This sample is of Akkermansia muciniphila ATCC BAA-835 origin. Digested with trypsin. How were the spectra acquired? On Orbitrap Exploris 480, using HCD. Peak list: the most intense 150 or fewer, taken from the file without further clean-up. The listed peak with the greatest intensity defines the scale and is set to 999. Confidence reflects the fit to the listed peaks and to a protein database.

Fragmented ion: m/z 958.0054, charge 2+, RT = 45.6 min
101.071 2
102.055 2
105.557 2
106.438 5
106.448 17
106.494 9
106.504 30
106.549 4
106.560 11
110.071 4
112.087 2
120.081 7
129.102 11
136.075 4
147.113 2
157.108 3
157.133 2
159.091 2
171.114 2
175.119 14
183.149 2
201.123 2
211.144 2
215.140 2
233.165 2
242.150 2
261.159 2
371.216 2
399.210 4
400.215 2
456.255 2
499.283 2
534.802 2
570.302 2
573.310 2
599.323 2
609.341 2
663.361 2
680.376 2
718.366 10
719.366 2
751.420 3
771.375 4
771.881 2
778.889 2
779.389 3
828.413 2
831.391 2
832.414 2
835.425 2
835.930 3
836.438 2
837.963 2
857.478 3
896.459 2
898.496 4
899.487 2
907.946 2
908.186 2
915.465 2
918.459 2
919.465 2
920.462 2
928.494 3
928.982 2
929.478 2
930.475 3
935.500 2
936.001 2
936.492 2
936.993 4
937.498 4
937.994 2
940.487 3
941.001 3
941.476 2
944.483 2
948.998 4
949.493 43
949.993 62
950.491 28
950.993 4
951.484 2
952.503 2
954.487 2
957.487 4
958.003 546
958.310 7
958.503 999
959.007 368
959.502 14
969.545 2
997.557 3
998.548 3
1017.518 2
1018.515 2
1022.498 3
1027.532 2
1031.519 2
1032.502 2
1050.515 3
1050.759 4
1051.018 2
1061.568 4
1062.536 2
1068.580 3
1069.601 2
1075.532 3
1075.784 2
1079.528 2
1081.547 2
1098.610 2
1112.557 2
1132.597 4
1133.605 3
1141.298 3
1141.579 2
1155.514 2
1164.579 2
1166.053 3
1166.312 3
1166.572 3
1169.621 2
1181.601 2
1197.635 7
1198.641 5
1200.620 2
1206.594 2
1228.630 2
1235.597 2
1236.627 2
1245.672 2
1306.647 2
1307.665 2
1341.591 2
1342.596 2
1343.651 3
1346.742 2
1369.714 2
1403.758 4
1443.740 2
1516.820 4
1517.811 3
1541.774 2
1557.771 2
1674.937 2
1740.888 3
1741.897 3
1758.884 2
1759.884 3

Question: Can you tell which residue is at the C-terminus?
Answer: R, that is, arginine.

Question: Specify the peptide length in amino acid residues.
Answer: Its length is 19 residues.

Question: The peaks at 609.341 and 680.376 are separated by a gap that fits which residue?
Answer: That is a gap of 71.035, so it matches alanine (A) (residue mass 71.037).

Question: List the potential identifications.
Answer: RGGGAPIAAFVAEMNNLAR - 99%

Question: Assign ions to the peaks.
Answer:
102.055: immonium E
112.087: immonium R-NH3
120.081: immonium F
157.108: y1-H2O
175.119: y1
371.216: a5
399.210: b5
400.215: b5 isotope
456.255: y4-NH3
499.283: b11 2+
534.802: b12 2+
570.302: y5-NH3
599.323: b13 2+
609.341: b7
663.361: b8-NH3
680.376: b8
718.366: y6
719.366: y6 isotope
751.420: b9
778.889: b16 2+
779.389: b16 2+ isotope
835.425: b17 2+
835.930: b17 2+ isotope
836.438: b17 2+ 2nd isotope
898.496: b10
918.459: y8
948.998: parent-H2O 2+
949.493: parent-NH3 2+
949.993: parent-NH3 2+ isotope
950.491: parent-NH3 2+ 2nd isotope
950.993: parent-NH3 2+ 3rd isotope
958.003: parent 2+
958.503: parent 2+ isotope
959.007: parent 2+ 2nd isotope
959.502: parent 2+ 3rd isotope
997.557: b11
1017.518: y9
1018.515: y9 isotope
1068.580: b12
1164.579: y10
1197.635: b13
1198.641: b13 isotope
1306.647: y12
1516.820: y14
1517.811: y14 isotope
1740.888: b18
1741.897: b18 isotope
1758.884: y18
1759.884: y18 isotope

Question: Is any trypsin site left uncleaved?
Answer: 1 found, after R1.

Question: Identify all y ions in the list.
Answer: y1, y6, y8, y9, y10, y12, y14 and y18.

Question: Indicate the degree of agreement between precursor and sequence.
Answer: Error +3.6 ppm vs. calculated m/z 958.0020.